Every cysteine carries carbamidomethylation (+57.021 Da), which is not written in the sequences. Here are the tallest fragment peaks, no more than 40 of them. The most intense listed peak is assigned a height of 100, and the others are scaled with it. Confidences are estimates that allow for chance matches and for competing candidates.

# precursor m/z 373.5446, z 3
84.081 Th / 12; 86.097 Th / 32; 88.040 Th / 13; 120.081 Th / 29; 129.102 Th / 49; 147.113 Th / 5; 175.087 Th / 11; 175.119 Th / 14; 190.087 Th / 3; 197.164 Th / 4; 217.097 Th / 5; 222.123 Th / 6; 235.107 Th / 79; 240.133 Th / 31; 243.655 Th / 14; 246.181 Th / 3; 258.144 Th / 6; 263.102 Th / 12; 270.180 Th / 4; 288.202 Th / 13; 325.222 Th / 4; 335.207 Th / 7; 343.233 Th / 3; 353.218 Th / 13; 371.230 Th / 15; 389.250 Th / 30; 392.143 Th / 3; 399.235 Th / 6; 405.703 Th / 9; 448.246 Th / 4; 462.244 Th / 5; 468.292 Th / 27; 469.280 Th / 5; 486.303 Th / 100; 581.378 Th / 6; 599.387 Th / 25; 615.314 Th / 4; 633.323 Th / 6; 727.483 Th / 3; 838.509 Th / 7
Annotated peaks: 486.303 [y4], 235.107 [a2], 86.097 [L/I immonium], 240.133 [int. EK-H2O], 389.250 [y3], 120.081 [F immonium], 468.292 [y4-H2O], 599.387 [y5], 371.230 [int. EKL], 175.119 [y1], 243.655 [y4++], 88.040 [a1], 353.218 [int. EKL-H2O], 288.202 [y2], 84.081 [K-NH3 immonium], 263.102 [b2], 838.509 [y7-H2O], 581.378 [y5-H2O], 258.144 [int. EK], 633.323 [b5], 469.280 [y4-NH3], 615.314 [b5-H2O], 392.143 [b3], 727.483 [y6]
Sequence: DFEKLPTLR (high, 99%)
Modifications: none; Chemical formula: C51H83N13O15; Precursor mass error: -1.1 ppm; Explained intensity: 80%; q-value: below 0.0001; Neutral mass: 1117.612 Da; Stretches of unproven order: D1-F2

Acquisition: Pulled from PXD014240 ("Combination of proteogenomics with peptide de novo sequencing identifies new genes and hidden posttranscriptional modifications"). Source organism: Sordaria macrospora. Sample conditions: strain: R19027 (wild type); genotype: wild type; genome: PRJNA391581; material: mycelium; time: 7 days; medium: BMM liquid medium; method: trypsin digestion, pH 8. The proteins had been digested by trypsin.